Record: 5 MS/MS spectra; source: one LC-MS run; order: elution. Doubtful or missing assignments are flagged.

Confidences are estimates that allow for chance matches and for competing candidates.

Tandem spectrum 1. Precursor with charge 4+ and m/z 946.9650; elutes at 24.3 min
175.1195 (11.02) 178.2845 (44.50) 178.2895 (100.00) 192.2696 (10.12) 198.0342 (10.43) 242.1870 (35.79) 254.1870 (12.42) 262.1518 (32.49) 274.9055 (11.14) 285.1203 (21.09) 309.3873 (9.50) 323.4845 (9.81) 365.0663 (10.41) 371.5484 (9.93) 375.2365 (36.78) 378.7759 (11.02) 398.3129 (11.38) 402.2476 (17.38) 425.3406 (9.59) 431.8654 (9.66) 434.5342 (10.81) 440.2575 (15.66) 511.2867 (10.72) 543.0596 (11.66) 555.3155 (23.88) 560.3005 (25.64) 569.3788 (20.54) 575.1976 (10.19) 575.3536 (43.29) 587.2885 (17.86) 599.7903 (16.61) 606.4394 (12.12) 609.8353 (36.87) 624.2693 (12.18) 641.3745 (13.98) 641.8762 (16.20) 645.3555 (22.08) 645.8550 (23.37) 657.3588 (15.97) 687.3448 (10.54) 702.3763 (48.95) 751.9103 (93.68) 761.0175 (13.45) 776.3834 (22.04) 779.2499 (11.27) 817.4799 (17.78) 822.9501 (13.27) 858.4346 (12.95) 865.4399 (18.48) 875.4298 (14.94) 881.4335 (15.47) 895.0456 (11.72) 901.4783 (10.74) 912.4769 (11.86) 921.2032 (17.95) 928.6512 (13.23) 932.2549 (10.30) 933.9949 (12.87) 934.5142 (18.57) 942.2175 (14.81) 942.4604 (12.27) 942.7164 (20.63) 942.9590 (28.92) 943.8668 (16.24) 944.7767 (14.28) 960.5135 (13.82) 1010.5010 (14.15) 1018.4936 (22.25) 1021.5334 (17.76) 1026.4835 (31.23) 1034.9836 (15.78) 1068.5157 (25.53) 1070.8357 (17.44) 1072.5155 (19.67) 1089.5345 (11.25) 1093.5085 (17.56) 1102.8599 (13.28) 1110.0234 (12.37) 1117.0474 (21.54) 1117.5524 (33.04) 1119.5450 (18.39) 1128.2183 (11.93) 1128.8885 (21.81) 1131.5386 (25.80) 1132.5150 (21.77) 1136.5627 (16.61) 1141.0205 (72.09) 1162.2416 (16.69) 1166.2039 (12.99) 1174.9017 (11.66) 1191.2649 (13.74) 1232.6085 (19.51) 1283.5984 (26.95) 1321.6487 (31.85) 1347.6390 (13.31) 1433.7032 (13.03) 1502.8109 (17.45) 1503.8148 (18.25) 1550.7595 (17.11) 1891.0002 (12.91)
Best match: KALHEANAVGQVAGGVPAMC[Carbamidomethyl]DGVTQGQDGM[Oxidation]ELSLLSR at M+2
Confidence in the match: highly likely, 90%
Runners-up: none
Mods: carbamidomethylation on C20 and oxidation on M30
Formula: C156H260N48O55S3
Theoretical neutral mass: 3781.8186 Da
Explained intensity: 40%
Organism: Escherichia coli
Residues whose order the peaks leave open: K1-V9, G10-Q11, P17-M19, C20-V23, T24-Q25, G26-Q27, G29-M30, E31-L32, S33-L34
Assignments: 175.12 is y1, 262.15 is y2, 375.24 is y3, 560.30 is b11^2, 575.20 is int PAMC[Carbamidomethyl]D, 575.35 is y5, 609.84 is b12^2, 645.36 is b13^2, 645.86 is b13^2 13C, 702.38 is b15^2, 751.91 is b16^2, 817.48 is y7, 901.48 is b19^2, 934.51 is b9, 942.22 is precursor-NH3^4, 942.46 is precursor-NH3^4 13C, 942.72 is precursor-NH3^4 13C2, 942.96 is precursor-NH3^4 13C3, 1021.53 is y9, 1117.05 is b23^2, 1117.55 is b23^2 13C, 1119.55 is y10-NH3, 1132.52 is y21-NH3^2, 1136.56 is y10, 1141.02 is y21^2, 1321.65 is y12, 1502.81 is b16, 1503.81 is b16 13C, 1550.76 is y14

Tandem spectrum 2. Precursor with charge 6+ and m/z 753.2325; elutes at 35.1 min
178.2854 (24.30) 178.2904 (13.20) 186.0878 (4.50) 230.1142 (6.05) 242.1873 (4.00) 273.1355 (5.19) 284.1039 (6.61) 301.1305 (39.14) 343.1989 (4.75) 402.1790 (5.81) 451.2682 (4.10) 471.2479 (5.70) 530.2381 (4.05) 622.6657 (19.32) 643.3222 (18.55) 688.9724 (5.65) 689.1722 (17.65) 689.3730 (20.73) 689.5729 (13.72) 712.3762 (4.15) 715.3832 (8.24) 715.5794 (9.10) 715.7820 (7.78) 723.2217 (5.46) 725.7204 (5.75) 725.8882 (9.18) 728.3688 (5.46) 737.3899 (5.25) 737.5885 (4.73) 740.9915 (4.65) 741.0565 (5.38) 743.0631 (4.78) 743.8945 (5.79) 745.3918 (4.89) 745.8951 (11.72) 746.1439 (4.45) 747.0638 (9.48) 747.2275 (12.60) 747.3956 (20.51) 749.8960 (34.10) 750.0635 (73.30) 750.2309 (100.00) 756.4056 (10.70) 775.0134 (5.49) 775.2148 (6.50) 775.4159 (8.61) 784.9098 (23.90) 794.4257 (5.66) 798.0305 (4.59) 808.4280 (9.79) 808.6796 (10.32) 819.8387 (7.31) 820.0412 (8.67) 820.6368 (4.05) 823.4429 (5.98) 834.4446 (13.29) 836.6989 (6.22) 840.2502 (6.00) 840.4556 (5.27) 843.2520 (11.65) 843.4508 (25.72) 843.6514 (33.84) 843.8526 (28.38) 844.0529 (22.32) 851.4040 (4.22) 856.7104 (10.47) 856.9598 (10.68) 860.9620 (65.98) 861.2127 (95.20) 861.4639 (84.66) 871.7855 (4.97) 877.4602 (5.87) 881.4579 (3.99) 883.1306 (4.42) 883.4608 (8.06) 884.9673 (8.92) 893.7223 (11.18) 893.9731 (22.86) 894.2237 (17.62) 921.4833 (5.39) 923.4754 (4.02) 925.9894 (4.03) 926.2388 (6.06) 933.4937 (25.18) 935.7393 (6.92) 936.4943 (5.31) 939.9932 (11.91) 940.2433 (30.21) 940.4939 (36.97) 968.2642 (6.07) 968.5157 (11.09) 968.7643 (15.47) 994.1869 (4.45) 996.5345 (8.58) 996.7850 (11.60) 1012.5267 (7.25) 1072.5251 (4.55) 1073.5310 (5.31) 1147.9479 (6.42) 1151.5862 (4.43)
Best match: YHTQLLGQMPLHISLREDLDKGTPTVISRPESEFTAIYR at M+2
Confidence in the match: highly likely, 90%
Runners-up: none
Mods: none
Formula: C201H319N55O61S
Theoretical neutral mass: 4511.3271 Da
Explained intensity: 32%
Organism: Escherichia coli
Residues whose order the peaks leave open: G7-Q8, P10-I13, S14-K21, G22-T23, S28-A36, I37-R39
Assignments: 273.14 is a2, 301.13 is b2, 343.20 is int TQL, 402.18 is b3, 451.27 is y3, 471.25 is b8^2, 530.24 is b4, 622.67 is y16^3, 643.32 is b5, 725.72 is y38^6, 725.89 is y38^6 13C, 728.37 is y12^2, 749.90 is precursor-H2O^6, 750.06 is precursor-NH3^6, 750.23 is precursor-NH3^6 13C, 756.41 is b6, 784.91 is y13^2, 834.44 is y14^2, 881.46 is y7-H2O, 883.13 is b23^3, 883.46 is b23^3 13C, 884.97 is y15^2, 923.48 is b8-H2O, 933.49 is y16^2, 994.19 is y26^3, 1012.53 is y18^2, 1072.53 is b9, 1073.53 is b9 13C

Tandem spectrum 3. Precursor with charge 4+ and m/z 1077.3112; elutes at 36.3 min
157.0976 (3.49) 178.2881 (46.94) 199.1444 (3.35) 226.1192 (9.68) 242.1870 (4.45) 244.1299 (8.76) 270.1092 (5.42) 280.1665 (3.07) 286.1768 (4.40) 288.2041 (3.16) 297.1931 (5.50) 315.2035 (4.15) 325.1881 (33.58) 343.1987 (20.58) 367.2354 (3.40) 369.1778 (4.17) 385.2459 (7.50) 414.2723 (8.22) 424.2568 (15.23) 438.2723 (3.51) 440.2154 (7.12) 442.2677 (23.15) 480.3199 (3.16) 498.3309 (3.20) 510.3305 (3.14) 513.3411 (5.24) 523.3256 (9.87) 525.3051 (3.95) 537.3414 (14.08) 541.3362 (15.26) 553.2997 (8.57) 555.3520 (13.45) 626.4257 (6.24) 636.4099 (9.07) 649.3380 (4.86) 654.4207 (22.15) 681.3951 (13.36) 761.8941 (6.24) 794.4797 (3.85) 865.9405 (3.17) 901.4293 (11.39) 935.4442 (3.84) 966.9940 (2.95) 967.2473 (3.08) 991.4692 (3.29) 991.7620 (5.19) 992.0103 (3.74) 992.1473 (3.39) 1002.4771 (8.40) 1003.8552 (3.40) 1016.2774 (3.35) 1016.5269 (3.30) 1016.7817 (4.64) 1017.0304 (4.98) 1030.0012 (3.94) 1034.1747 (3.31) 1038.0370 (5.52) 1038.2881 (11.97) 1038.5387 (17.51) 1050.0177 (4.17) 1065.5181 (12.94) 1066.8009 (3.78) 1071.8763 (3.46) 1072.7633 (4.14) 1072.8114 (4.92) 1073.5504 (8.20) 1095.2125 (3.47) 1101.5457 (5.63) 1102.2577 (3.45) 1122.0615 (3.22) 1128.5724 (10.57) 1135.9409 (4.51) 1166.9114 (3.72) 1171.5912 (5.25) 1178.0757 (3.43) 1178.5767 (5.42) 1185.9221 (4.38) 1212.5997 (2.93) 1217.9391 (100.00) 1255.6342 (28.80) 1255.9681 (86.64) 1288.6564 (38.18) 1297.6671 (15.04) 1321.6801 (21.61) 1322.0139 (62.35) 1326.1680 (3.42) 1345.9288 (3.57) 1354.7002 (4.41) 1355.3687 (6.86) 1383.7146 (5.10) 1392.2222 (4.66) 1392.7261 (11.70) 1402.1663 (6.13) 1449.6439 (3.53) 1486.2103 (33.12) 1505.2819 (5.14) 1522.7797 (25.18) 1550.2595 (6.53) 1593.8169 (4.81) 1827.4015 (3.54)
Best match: GVSVVVLPGDVALKPAPEGATMHWYHAPQPVVTPEEEELR at M+1
Confidence in the match: highly likely, 90%
Runners-up: none
Mods: none
Formula: C195H302N50O58S
Theoretical neutral mass: 4304.1940 Da
Explained intensity: 76%
Organism: Escherichia coli
Residues whose order the peaks leave open: G1-V2, P8-V11, A12-L13, P15-A16, P17-Y25, P28-Q29, P30-V31, P34-E38, L39-R40
Assignments: 157.10 is b2, 199.14 is int VV, 226.12 is b3-H2O, 242.19 is int LK, 244.13 is b3, 270.11 is int PGD, 286.18 is int VSV, 288.20 is y2, 297.19 is int KPA, 315.20 is a4, 325.19 is b4-H2O, 343.20 is b4, 367.24 is int VLPG, 369.18 is int PGDV, 385.25 is int VSVV, 414.27 is a5, 424.26 is b5-H2O, 440.22 is int PGDVA, 442.27 is b5, 513.34 is a6, 523.33 is b6-H2O, 541.34 is b6, 553.30 is int PGDVAL, 626.43 is a7, 636.41 is b7-H2O, 649.34 is y11^2, 654.42 is b7, 761.89 is y13^2, 865.94 is y15^2, 901.43 is y7, 1002.48 is y8, 1016.28 is y37^4, 1016.53 is y37^4 13C, 1016.78 is y37^4 13C2, 1017.03 is y37^4 13C3, 1038.04 is y38^4, 1038.29 is y38^4 13C, 1038.54 is y38^4 13C2, 1072.81 is precursor-NH3^4, 1095.21 is y29^3, 1101.55 is y9, 1217.94 is y33^3, 1255.63 is y34^3, 1255.97 is y34^3 13C, 1288.66 is y35^3, 1297.67 is y11, 1321.68 is y36^3, 1322.01 is y36^3 13C, 1354.70 is y37^3, 1383.71 is y38^3, 1392.22 is b27^2, 1392.73 is b27^2 13C, 1402.17 is y24^2, 1486.21 is y26^2, 1522.78 is y13, 1550.26 is y27^2, 1593.82 is y14

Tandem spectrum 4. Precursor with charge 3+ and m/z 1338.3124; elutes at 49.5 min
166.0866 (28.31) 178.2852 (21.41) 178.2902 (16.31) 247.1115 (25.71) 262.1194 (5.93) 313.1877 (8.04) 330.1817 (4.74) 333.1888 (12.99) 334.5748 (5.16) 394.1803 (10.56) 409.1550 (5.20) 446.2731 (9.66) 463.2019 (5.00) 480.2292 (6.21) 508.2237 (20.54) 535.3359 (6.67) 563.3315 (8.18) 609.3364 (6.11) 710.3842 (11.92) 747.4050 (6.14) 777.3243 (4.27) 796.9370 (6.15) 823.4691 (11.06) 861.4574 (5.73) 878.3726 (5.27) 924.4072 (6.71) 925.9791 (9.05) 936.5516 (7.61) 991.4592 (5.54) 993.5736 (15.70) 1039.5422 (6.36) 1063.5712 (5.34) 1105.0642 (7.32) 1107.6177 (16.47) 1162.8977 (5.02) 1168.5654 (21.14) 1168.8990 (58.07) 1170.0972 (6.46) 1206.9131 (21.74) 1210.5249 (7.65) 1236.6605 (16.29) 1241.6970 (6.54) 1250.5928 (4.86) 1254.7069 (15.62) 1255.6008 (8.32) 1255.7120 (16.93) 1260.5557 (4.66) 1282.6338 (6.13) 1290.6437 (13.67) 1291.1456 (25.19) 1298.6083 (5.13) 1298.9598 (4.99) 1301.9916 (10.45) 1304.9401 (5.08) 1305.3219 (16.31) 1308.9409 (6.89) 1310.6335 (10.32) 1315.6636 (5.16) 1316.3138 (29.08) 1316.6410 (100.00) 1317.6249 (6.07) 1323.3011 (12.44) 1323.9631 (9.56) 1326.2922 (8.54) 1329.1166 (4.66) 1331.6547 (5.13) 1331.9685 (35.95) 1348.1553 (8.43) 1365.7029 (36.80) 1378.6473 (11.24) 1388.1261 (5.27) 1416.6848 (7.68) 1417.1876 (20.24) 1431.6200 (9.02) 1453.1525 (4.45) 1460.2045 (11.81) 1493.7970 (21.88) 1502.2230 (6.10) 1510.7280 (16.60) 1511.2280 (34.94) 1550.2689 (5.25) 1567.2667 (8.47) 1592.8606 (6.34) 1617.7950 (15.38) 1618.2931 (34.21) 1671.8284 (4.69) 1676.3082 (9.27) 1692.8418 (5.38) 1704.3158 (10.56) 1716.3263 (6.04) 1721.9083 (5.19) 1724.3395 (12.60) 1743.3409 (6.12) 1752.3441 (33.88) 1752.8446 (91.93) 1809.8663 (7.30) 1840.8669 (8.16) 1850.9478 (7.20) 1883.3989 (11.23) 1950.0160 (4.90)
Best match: VM[Oxidation]FNPGDTITSHDGWQMQVEEVKEENGLLTYIGTR at M+2
Confidence in the match: almost certain, 99%
Runners-up: none
Mods: oxidation on M2
Formula: C174H268N46O59S2
Theoretical neutral mass: 4009.8826 Da
Explained intensity: 53%
Organism: Escherichia coli
Residues whose order the peaks leave open: V1-M2, P5-D7, G14-Q16, G33-R35
Assignments: 247.11 is b2, 330.18 is b3-CH4SO, 333.19 is y3, 394.18 is b3, 409.16 is int M[Oxidation]FN, 446.27 is y4, 480.23 is a4, 508.22 is b4, 609.34 is y5, 710.38 is y6, 747.41 is y13^2, 777.32 is b7, 796.94 is y14^2, 823.47 is y7, 861.46 is y15^2, 878.37 is b8, 925.98 is y16^2, 936.55 is y8, 991.46 is b9, 993.57 is y9, 1039.54 is y18^2, 1105.06 is y19^2, 1107.62 is y10, 1236.66 is y11, 1255.60 is y33^3, 1290.64 is y22^2, 1291.15 is y22^2 13C, 1331.97 is precursor-NH3^3, 1348.16 is y23^2, 1365.70 is y12, 1388.13 is b24^2, 1416.68 is y24^2, 1417.19 is y24^2 13C, 1431.62 is b13, 1460.20 is y25^2, 1493.80 is y13, 1502.22 is y26-NH3^2, 1510.73 is y26^2, 1511.23 is y26^2 13C, 1567.27 is y27^2, 1592.86 is y14, 1617.80 is y28^2, 1618.29 is y28^2 13C, 1721.91 is y15, 1743.34 is y31-H2O^2, 1752.34 is y31^2, 1752.84 is y31^2 13C, 1850.95 is y16, 1950.02 is y17

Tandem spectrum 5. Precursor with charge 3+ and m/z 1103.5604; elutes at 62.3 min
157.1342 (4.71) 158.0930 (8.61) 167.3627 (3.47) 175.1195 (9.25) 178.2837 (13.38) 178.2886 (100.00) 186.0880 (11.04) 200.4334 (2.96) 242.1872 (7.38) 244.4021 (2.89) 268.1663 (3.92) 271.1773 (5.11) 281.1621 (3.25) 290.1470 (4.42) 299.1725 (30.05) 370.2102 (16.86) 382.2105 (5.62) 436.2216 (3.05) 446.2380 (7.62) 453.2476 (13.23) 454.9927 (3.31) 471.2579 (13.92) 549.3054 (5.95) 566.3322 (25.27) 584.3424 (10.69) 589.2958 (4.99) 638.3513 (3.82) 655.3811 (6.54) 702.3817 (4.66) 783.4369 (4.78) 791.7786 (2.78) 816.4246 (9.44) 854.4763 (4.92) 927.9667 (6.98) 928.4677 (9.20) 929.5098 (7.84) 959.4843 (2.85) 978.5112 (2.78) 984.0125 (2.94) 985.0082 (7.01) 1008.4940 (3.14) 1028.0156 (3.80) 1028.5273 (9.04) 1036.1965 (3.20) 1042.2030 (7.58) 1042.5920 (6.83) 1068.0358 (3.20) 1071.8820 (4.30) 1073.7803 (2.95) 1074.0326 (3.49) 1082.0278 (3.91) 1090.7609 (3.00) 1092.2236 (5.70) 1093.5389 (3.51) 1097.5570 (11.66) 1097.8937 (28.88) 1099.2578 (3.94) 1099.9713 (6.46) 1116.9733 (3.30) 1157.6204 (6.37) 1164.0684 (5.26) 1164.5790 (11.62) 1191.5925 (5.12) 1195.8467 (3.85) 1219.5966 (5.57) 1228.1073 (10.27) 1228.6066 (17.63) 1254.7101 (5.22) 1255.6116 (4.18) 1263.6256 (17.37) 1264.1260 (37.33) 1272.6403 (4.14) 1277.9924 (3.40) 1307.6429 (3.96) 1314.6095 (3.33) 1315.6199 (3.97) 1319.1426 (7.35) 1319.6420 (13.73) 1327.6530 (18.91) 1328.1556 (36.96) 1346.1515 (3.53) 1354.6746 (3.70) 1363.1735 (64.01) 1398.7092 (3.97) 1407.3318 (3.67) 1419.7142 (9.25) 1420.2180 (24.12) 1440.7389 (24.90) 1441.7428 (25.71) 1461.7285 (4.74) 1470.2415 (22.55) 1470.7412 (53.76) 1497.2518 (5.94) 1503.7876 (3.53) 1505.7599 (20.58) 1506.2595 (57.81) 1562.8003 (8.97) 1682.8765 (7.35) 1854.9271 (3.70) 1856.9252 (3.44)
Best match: NALATIAQAQE[Methyl]ESLGDNKPADDLLNLE[Methyl]GVDR
Confidence in the match: about even, 45%
Runners-up: NALATIAQAQEE[Methyl]SLGDNKPADDLLNLE[Methyl]GVDR [about even, 45%]
The doubt is over which residue is modified.
Organism: Escherichia coli
Assignments (best match): 158.09 is a2, 175.12 is y1, 186.09 is b2, 271.18 is a3, 281.16 is b3-H2O, 290.15 is y2, 299.17 is b3, 370.21 is b4, 446.24 is y4, 453.25 is b5-H2O, 471.26 is b5, 566.33 is b6-H2O, 584.34 is b6, 589.30 is y5, 638.35 is b7-NH3, 655.38 is b7, 702.38 is y6, 783.44 is b8, 816.42 is y7, 854.48 is b9, 927.97 is y17^2, 928.47 is y17^2 13C, 929.51 is y8, 1028.02 is y19^2, 1042.59 is y9, 1097.56 is precursor-H2O^3, 1097.89 is precursor-NH3^3, 1157.62 is y10, 1164.07 is y21^2, 1164.58 is y21^2 13C, 1219.60 is y22-NH3^2, 1228.11 is y22^2, 1228.61 is y22^2 13C, 1255.61 is y11-NH3, 1263.63 is y23^2, 1264.13 is y23^2 13C, 1272.64 is y11, 1319.14 is y24-NH3^2, 1319.64 is y24-NH3^2 13C, 1327.65 is y24^2, 1328.16 is y24^2 13C, 1363.17 is y25^2, 1419.71 is y26^2, 1420.22 is y26^2 13C, 1440.74 is y13, 1441.74 is y13 13C, 1461.73 is y27-NH3^2, 1470.24 is y27^2, 1470.74 is y27^2 13C, 1497.25 is y28-NH3^2, 1505.76 is y28^2, 1506.26 is y28^2 13C, 1682.88 is y15, 1854.93 is y17

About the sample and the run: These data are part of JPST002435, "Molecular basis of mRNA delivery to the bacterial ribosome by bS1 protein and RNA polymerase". Organism(s): Escherichia coli. Sample details: fraction: peptide SEC fraction 5. Cleaved with trypsin. The fragmentation method was HCD, and the measurements were made on Orbitrap Fusion Lumos.